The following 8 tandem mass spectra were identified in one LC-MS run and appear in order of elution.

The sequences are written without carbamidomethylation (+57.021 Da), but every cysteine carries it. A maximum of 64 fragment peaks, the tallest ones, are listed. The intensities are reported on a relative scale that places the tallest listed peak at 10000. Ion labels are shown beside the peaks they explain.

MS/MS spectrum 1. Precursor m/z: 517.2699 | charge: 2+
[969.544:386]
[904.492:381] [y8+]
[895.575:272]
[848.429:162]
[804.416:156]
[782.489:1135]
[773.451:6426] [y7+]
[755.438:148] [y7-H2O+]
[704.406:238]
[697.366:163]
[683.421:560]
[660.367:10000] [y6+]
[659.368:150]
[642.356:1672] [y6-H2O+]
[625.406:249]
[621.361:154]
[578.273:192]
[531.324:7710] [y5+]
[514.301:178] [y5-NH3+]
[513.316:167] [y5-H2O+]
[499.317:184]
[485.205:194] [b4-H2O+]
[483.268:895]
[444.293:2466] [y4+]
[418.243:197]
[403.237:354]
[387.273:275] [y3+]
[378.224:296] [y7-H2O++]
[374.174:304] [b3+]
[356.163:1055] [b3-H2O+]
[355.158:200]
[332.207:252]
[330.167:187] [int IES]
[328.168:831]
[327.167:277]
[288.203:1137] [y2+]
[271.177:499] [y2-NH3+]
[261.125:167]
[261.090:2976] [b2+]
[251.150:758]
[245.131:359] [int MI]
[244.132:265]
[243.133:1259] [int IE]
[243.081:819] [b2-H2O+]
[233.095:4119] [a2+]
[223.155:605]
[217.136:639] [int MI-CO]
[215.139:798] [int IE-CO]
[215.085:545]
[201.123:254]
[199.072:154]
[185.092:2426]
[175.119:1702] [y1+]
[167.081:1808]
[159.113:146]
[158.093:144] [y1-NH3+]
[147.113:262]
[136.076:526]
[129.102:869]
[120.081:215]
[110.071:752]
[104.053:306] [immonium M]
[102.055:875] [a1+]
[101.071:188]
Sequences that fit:
1. EMIESGVIR (secure, 99%)

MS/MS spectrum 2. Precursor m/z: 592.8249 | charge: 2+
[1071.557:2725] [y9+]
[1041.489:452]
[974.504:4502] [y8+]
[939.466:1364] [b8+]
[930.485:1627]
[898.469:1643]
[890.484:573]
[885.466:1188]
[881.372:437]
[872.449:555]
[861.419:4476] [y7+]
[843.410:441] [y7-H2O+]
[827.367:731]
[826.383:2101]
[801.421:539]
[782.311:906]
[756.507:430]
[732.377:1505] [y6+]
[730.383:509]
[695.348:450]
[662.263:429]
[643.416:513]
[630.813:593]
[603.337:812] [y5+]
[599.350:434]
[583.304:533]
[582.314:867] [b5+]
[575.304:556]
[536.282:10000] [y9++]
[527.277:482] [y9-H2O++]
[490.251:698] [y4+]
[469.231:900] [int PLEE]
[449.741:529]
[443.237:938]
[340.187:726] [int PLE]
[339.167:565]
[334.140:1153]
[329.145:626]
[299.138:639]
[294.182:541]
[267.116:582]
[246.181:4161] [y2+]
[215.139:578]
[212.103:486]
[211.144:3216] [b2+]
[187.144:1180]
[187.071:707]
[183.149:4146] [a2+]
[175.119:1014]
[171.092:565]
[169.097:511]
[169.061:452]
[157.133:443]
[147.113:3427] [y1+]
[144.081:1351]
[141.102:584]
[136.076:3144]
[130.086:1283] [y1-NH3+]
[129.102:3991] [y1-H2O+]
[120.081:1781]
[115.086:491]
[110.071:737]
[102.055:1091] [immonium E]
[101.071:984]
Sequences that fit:
1. IPLEEIEDVK (secure, 99%)
Further peaks fit a co-eluting peptide: HLGPDM(+15.99)DVPAGDIGVGGR (3+, m/z 593.62): 175.119: y1+; 730.383: y8+; 782.311: b7+; 801.421: y9+; 898.469: y10+

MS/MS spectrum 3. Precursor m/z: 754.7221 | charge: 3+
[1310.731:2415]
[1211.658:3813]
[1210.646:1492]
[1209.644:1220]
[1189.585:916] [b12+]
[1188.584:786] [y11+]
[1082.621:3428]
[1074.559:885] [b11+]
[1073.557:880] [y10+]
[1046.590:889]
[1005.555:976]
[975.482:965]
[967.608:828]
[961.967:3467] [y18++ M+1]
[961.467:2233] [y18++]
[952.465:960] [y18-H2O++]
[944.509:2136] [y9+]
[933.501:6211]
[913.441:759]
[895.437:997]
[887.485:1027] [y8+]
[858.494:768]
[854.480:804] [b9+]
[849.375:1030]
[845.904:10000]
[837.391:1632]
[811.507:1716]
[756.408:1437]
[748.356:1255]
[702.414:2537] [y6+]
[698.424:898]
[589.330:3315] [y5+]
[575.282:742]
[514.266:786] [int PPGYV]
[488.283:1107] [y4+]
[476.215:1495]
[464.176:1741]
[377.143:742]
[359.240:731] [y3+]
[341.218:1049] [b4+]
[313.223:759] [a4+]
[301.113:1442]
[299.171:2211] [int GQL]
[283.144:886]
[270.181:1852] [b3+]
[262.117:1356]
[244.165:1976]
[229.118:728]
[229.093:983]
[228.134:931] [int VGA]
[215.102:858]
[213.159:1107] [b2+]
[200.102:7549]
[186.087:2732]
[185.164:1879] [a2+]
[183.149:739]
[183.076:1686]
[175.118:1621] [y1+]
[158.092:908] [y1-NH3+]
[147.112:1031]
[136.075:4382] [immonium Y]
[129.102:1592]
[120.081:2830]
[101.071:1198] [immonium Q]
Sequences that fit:
1. LVGAPPGYVGYDEGGQLTEAIR (probable, 90%)

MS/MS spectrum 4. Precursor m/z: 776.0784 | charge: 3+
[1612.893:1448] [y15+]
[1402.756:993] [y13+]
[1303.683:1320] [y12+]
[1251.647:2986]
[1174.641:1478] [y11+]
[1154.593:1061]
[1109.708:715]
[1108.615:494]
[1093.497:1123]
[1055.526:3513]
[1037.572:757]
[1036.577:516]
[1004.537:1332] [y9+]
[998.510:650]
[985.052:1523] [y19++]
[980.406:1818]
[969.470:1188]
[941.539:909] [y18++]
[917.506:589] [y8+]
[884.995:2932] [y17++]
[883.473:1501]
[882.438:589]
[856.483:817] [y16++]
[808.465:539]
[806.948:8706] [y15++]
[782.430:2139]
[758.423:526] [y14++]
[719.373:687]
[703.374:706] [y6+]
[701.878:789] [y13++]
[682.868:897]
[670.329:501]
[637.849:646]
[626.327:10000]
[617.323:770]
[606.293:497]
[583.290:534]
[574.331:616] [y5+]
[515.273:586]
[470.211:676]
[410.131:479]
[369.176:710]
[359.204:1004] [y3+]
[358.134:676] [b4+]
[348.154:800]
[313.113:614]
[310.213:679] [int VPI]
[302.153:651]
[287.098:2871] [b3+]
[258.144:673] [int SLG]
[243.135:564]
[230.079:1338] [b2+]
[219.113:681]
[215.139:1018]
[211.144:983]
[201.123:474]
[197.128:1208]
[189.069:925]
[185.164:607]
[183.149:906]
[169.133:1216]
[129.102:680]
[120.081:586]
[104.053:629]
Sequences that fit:
1. DNGASLGVPIVEGLSTIESKPSR (secure, 99%)
Further peaks fit a co-eluting peptide: MGLPVGDTPGLGPWR (2+, m/z 776.90): 189.069: b2+; 302.153: b3+; 515.273: y4+; 782.430: y7+; 883.473: y8+; 998.510: y9+; 1055.526: y10+; 1154.593: y11+; 1251.647: y12+

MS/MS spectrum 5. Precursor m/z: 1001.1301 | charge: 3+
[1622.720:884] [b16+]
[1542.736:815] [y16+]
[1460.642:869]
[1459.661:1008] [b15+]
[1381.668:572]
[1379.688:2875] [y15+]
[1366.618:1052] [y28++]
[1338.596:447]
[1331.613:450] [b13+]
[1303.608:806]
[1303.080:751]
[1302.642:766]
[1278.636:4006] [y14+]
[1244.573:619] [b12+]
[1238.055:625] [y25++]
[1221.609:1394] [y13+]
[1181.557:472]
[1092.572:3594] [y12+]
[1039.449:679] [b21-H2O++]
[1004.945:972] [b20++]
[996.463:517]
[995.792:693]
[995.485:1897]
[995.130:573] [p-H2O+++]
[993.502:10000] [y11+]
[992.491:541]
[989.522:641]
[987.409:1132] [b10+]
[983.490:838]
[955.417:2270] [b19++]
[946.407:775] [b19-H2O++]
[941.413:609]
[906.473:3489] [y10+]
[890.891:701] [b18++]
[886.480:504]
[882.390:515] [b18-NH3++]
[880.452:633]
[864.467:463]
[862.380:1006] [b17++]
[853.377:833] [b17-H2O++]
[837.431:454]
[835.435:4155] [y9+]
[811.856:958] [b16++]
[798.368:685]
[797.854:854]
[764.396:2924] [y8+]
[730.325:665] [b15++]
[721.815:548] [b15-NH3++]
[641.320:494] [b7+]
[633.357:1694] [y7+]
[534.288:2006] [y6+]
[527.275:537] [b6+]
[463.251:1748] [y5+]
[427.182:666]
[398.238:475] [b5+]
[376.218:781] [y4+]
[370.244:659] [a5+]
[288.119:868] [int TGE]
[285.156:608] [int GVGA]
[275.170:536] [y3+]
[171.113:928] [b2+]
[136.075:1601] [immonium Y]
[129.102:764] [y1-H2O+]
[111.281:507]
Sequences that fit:
1. IGVGAENCADKESGAYTGEVSAAMVASTGAK (secure, 99%)

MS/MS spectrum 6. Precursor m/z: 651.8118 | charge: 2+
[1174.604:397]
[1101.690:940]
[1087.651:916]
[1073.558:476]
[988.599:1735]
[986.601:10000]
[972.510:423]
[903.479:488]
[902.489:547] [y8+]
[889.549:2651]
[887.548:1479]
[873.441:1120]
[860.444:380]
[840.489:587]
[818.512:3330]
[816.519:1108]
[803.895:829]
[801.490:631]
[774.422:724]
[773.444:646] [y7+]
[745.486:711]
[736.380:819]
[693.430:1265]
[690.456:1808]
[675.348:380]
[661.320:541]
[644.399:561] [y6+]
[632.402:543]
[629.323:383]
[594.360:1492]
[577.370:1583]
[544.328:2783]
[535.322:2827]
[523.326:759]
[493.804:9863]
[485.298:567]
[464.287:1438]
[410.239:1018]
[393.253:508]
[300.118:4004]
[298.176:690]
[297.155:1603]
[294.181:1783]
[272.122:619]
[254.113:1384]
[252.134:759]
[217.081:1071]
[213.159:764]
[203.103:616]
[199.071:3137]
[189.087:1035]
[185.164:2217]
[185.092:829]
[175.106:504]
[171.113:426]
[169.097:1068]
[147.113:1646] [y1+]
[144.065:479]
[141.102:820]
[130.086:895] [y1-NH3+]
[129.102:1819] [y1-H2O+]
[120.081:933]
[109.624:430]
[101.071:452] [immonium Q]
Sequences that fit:
1. (-17.03)-QMSAEELEAALK (probable, 90%)
Further peaks fit a co-eluting peptide: DTTPAQIIAVFK (2+, m/z 652.37): 217.081: b2+; 294.181: y2+; 393.253: y3+; 464.287: y4+; 577.370: y5+; 690.456: y6+; 818.512: y7+; 889.549: y8+; 986.601: y9+; 1087.651: y10+

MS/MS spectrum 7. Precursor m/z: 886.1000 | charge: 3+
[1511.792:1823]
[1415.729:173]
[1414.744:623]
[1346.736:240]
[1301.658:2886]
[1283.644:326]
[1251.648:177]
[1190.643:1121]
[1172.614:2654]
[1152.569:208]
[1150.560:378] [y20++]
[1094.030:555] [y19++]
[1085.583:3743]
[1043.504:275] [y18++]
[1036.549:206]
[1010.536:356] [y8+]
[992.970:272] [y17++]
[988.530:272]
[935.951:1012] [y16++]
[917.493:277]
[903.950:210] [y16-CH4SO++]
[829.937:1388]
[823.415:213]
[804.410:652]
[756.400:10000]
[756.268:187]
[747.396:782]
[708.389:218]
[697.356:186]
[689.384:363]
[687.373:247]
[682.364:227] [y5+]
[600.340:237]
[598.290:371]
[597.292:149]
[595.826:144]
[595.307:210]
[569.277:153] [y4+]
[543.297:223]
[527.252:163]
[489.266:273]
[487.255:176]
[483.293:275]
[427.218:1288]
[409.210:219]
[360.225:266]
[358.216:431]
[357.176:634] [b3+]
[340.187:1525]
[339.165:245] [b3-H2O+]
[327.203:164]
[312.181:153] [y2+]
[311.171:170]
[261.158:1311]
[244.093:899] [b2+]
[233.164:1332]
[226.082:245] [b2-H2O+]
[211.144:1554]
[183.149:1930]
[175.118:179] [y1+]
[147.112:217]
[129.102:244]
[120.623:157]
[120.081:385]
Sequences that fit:
1. ENIITTNPTTDM(+15.99)EAVSQILQEHR (probable, 90%)
Further peaks fit a co-eluting peptide: IFPIESPAIDSIEVNK (2+, m/z 886.48): 147.112: y1+; 261.158: b2+; 360.225: y3+; 489.266: y4+; 600.340: b5+; 687.373: b6+; 689.384: y6+; 804.410: y7+; 917.493: y8+; 988.530: y9+; 1085.583: y10+; 1172.614: y11+; 1301.658: y12+; 1414.744: y13+; 1511.792: b14+

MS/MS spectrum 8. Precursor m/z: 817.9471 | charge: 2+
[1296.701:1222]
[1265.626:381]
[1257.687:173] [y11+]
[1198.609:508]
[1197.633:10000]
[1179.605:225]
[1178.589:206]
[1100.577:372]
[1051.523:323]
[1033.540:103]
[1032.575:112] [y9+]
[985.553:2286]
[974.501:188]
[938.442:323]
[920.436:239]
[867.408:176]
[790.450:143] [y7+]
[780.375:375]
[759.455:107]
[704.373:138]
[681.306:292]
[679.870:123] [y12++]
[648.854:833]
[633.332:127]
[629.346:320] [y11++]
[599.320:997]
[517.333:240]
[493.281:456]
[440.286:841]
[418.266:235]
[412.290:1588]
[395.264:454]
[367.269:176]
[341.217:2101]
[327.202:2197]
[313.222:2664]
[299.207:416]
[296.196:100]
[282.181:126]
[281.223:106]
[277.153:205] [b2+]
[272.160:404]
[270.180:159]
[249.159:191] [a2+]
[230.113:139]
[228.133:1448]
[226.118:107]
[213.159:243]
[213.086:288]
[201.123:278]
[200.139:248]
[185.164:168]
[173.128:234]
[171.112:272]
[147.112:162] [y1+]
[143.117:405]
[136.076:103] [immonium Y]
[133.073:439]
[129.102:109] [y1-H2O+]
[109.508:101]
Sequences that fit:
1. LYTPQEISAMILQK (probable, 90%)

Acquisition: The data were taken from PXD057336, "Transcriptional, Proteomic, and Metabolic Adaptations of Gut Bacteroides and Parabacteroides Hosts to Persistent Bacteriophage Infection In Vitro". The digest was prepared with trypsin. Mass spectrometer: Orbitrap Exploris 480. Fragmentation method: HCD.